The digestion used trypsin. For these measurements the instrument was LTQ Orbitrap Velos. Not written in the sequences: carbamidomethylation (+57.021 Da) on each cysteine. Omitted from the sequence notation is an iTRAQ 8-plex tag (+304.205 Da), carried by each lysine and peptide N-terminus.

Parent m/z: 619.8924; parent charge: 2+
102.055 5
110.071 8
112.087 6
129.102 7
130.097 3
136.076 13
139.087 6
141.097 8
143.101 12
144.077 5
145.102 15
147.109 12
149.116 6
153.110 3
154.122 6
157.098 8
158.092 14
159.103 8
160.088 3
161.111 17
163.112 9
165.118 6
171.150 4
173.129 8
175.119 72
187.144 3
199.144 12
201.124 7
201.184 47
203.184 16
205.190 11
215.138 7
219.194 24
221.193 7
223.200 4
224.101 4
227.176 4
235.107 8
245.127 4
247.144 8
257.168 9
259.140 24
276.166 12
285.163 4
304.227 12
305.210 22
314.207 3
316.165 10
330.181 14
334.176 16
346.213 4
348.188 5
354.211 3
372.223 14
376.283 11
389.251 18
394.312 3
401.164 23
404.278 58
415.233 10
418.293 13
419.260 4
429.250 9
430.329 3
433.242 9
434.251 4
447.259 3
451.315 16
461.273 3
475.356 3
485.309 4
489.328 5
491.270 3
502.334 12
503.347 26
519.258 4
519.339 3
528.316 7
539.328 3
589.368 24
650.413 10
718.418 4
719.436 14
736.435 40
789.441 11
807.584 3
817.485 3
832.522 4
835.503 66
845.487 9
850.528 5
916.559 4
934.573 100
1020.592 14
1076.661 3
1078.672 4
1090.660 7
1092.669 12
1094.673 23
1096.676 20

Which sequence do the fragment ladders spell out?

In neutral form, the 2+ precursor at m/z 619.8924 has a mass of 1237.770 Da.

The y ladder begins at 19.018 (water plus a proton) and is read from the C-terminus:
y1 175.119: +156.101 = R
y2 276.166: +101.047 = T
y3 389.251: +113.085 = L/I
y4 502.334: +113.083 = L/I
y5 589.368: +87.034 = S
y6 736.435: +147.067 = F
y7 835.503: +99.068 = V
The whole peptide (MH+) lies 403.27 above the last y ion, matching V with the terminal +304.21

For the b series, read from the N-terminus and start from a proton (1.007):
b1 404.278: +403.271 = V with the terminal +304.21
b2 503.347: +99.069 = V
b3 650.413: +147.066 = F
b5 850.528: +200.115 = perhaps L/I + S, or T + V (order unknown)
From: last b ion; to: whole peptide (MH+ - H2O); difference: 370.24 = an unresolved gap

The peptide that matches is VVFSILTR, with a calculated mass of 1237.770 Da. These steps cannot tell L from I.

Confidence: 0.99
Peak identities:
immonium R-NH3: 112.087
y1-NH3: 158.092
y1: 175.119
y2-NH3: 259.140
y2: 276.166
cleaved tag: 305.210
internal-SIL: 314.207
internal-VFS-H2O: 316.165
internal-VFS: 334.176
y3-NH3: 372.223
a1: 376.283
y3: 389.251
b1: 404.278
internal-VFSI: 447.259
internal-FSIL: 461.273
a2: 475.356
y4-NH3: 485.309
y4: 502.334
b2: 503.347
y5: 589.368
b3: 650.413
y6-H2O: 718.418
b4-H2O: 719.436
y6: 736.435
y7-H2O: 817.485
b5-H2O: 832.522
y7: 835.503
b5: 850.528